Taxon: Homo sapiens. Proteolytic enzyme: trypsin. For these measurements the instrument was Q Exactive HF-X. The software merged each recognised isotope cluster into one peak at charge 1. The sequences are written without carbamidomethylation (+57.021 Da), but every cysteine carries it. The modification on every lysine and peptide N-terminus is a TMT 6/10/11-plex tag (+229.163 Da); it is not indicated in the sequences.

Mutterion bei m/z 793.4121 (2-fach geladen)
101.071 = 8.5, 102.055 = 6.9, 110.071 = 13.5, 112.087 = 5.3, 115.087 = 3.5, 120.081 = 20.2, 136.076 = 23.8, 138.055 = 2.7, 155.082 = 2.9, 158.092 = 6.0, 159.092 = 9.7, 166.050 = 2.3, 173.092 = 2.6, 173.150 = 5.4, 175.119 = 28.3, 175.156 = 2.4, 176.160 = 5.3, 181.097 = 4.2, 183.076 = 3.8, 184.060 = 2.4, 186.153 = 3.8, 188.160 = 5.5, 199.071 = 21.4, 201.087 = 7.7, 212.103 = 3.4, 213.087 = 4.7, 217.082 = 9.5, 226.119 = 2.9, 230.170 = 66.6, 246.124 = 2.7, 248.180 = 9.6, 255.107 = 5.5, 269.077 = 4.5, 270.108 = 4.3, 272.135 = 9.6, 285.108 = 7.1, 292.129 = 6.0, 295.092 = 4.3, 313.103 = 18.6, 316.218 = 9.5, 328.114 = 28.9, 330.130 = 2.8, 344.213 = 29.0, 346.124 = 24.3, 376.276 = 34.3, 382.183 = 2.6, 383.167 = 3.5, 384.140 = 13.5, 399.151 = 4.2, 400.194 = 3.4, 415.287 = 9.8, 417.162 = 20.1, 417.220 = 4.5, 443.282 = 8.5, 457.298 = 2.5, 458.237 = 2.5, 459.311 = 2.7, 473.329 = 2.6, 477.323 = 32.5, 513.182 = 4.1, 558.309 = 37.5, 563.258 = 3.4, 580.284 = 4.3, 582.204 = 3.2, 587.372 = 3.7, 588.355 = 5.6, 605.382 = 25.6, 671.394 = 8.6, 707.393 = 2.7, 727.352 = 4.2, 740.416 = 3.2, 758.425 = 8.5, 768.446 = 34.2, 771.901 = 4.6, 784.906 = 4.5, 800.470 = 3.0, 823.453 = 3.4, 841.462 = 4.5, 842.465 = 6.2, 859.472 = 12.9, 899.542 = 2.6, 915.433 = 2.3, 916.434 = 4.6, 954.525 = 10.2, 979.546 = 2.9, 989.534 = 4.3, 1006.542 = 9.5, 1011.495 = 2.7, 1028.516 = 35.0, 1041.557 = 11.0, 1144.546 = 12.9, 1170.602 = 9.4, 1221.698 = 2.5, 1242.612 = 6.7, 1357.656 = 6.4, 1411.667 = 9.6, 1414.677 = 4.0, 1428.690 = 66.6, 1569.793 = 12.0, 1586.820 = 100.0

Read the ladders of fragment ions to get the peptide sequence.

The precursor at m/z 793.4121 with charge 2+ has a neutral mass of 1584.810 Da.

We read the y series from the C-terminus, starting from water plus a proton (19.018):
y1 175.119: +156.101 = R
y3 417.220: +242.101 = a gap consistent with N + Q
y4 580.284: +163.064 = Y
y5 727.352: +147.068 = F
y7 915.433: +188.081 = a gap consistent with G + M, or S + T
y8 1028.516: +113.083 = L/I
y10 1242.612: +214.096 = a gap consistent with D + V
From the end of the y ladder to the whole peptide (MH+): 343.20 = N with the terminal +229.16

b series, read from the N-terminus, beginning at a proton (1.007):
b1 344.213: +343.206 = N with the terminal +229.16
b2 443.282: +99.069 = V
b3 558.309: +115.027 = D
b4 671.394: +113.085 = L/I
b5 758.425: +87.031 = S
b6 859.472: +101.047 = T
b7 1006.542: +147.070 = F

Putting the steps together: NVDLSTFY[242.101]R. This is not a full sequence. Each L may be isoleucine.

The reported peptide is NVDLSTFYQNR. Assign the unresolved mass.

242.101 = QN (calculated 242.102)
Whole peptide: calculated 1584.810 Da, measured 1584.810.

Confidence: 99%
Assignments: 175.119 y1 +R, 417.220 y3 +QN, 580.284 y4 +Y, 727.352 y5 +F, 915.433 y7 +ST, 1028.516 y8 +L, 1242.612 y10 +VD, 344.213 b1 +N, 443.282 b2 +V, 558.309 b3 +D, 671.394 b4 +L, 758.425 b5 +S, 859.472 b6 +T, 1006.542 b7 +F, 158.092 y1-NH3, 272.135 y2-NH3, 400.194 y3-NH3, 563.258 y4-NH3, 1011.495 y8-NH3, 740.416 b5-H2O, 841.462 b6-H2O, 316.218 a1, 415.287 a2, 784.906 parent-NH3 2+, 101.071 immonium Q, 112.087 immonium R-NH3, 120.081 immonium F, 136.076 immonium Y, 230.170 whole tag